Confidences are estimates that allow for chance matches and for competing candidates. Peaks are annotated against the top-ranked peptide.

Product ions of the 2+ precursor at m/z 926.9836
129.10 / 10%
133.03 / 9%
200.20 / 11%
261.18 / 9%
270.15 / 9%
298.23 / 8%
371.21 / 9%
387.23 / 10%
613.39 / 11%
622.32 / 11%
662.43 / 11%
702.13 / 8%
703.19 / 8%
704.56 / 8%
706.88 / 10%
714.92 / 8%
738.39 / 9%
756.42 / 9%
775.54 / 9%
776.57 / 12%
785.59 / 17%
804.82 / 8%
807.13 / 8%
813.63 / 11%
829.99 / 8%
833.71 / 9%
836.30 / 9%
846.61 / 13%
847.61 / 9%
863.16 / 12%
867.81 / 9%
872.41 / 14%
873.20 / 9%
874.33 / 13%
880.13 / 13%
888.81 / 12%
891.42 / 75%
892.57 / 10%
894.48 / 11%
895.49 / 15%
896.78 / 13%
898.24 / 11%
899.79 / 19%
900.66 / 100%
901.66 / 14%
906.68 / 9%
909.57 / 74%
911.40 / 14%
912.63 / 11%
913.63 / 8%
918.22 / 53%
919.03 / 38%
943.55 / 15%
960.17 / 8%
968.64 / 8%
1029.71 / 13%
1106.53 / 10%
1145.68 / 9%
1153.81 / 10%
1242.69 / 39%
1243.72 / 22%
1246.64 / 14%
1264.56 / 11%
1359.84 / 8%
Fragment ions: [(261.18, "y2+ +NK"), (662.43, "y5+ +C(cam)IQ"), (775.54, "y6+ +L"), (1153.81, "y9+ +LKH"), (863.16, "y14++"), (129.10, "y1-H2O+"), (371.21, "y3-H2O+"), (895.49, "y7-NH3+"), (200.20, "a2+"), (813.63, "y13++ or b7+"), (918.22, "precursor-H2O++")]
Ranked matches:
- QVLEDDLKHLC(cam)IQNK	90%
Modifications: carbamidomethylation on C11; Formula: C79H133N23O26S; Error: +0.7 ppm; Bond coverage: 5 of 14; Source protein: Uncharacterized protein (TGME49_227000, S8F125); Residues the ladder does not order: V2-D6, L7-H9, C11-Q13, N14-K15

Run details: This one is from Toxoplasma gondii. Isolated conoid preparation run on 12% Bis-Tris SDS-PAGE, lanes cut into three sections and pooled, in-gel trypsin digestion; 2 h gradient on C18 CSH nanocolumn, Orbitrap Eclipse OT-IT-HCD. Digested with trypsin. The instrument used was Orbitrap Eclipse. Fragment masses are of low resolution, good to about 0.5 m/z.